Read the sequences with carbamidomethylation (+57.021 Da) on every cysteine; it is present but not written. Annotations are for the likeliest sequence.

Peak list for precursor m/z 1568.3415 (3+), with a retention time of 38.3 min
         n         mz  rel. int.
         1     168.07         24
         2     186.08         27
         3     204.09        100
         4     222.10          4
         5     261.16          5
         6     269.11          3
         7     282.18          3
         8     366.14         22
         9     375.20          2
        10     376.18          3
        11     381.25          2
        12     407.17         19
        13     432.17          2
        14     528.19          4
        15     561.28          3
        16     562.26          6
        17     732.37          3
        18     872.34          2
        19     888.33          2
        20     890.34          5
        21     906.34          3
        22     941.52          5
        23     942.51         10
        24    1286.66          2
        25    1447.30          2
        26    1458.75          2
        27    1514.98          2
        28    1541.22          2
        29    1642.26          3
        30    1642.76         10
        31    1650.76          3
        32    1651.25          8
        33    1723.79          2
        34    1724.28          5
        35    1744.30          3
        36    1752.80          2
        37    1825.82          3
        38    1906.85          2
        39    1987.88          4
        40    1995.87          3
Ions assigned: none
Suggested sequence: none found
Observed mass: 4702.003 Da

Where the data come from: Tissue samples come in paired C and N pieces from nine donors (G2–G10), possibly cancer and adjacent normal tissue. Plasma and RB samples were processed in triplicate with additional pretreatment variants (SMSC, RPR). Cleaved with trypsin. Fragmentation by HCD.